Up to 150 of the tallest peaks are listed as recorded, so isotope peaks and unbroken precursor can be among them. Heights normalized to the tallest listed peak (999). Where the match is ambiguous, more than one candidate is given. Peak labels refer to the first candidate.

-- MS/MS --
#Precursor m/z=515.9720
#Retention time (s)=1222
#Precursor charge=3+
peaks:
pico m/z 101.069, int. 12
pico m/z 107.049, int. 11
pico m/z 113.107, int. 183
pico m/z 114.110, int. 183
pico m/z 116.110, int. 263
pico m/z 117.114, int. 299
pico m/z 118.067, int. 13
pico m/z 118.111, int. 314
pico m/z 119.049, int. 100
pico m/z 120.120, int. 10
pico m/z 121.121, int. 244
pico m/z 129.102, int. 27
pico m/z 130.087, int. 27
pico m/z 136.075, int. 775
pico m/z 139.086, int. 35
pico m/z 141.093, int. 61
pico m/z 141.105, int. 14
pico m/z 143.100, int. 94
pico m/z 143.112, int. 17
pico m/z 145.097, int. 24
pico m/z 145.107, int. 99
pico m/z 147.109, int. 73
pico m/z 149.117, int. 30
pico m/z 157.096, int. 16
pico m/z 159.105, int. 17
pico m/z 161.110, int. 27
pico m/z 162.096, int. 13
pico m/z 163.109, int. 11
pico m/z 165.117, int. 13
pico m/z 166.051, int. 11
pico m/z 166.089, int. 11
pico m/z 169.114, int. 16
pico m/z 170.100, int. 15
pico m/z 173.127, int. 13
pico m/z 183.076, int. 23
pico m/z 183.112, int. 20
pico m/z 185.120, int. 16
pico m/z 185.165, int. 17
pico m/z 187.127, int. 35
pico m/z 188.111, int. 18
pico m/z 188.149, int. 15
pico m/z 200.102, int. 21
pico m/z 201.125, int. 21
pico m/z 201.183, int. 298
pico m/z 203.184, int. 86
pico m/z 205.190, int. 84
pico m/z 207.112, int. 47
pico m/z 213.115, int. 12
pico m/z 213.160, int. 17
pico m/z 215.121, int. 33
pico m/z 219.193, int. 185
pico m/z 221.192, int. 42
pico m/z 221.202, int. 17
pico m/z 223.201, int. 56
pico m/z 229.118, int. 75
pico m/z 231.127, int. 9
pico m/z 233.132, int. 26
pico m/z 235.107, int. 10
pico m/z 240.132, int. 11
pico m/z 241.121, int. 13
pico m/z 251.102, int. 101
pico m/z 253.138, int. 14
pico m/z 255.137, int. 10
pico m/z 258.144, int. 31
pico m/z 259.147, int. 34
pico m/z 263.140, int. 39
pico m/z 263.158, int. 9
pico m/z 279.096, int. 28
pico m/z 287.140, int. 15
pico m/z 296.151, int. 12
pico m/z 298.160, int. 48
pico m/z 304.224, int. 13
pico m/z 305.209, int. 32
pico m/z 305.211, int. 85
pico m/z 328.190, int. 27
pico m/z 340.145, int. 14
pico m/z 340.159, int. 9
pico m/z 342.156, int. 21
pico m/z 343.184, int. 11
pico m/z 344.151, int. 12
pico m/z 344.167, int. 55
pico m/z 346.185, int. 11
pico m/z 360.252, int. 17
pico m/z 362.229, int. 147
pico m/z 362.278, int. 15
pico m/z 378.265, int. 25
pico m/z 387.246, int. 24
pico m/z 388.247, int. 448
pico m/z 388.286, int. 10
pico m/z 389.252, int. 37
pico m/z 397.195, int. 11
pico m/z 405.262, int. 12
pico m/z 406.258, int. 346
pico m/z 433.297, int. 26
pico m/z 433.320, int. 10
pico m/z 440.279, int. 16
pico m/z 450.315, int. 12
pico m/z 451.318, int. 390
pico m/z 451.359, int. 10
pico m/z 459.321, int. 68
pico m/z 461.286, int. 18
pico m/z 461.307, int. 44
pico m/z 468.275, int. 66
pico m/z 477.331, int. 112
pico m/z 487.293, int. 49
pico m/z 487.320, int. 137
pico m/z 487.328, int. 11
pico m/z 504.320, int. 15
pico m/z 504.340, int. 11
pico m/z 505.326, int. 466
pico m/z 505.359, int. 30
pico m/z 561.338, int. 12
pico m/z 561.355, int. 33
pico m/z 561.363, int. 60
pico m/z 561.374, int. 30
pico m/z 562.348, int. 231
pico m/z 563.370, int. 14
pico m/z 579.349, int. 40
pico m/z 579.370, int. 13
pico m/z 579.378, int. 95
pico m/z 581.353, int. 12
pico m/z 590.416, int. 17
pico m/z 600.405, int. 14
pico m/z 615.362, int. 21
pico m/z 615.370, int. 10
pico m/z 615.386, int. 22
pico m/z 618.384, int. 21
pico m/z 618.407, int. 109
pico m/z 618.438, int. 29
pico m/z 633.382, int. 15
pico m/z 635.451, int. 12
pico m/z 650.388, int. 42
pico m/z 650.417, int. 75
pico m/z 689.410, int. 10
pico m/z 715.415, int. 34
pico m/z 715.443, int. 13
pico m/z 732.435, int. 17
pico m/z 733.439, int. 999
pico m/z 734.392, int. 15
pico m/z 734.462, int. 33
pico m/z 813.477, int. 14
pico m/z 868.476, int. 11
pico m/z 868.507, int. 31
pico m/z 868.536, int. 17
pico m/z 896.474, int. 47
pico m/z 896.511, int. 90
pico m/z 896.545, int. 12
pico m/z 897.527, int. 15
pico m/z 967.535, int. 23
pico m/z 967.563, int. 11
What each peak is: 451.318 y1 | 579.378 y2 | 650.417 y3 | 813.477 y4 | 406.258 b1 | 505.326 b2 | 618.407 b3 | 733.439 b4 | 896.511 b5 | 967.535 b6 | 561.363 y2-H2O | 562.348 y2-NH3 | 633.382 y3-NH3 | 487.320 b2-H2O | 600.405 b3-H2O | 715.415 b4-H2O | 378.265 a1 | 477.331 a2 | 590.416 a3 | 868.507 a5 | 185.165 internal VL-CO | 200.102 internal AQ | 201.125 internal LD-CO | 207.112 internal YA-CO | 213.160 internal VL | 229.118 internal LD | 235.107 internal YA | 251.102 internal DY-CO | 279.096 internal DY | 328.190 internal VLD | 101.069 imm(Q) | 136.075 imm(Y) | 305.211 cleaved tag | 113.107 reporter | 114.110 reporter | 116.110 reporter | 117.114 reporter | 118.111 reporter | 120.120 reporter | 121.121 reporter | 897.527 b5 M+1
Best candidate: (itraq8)-TVLDYAQK(itraq8)
Reliability: high, 99%
Mods: an iTRAQ 8-plex tag on the N-terminus and an iTRAQ 8-plex tag on K8; Mass error: -5.3 ppm; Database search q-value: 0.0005

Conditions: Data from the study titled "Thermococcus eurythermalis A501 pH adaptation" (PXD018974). Sample origin: Thermococcus eurythermalis. The digest was prepared with trypsin. MS/MS acquired on TripleTOF 5600.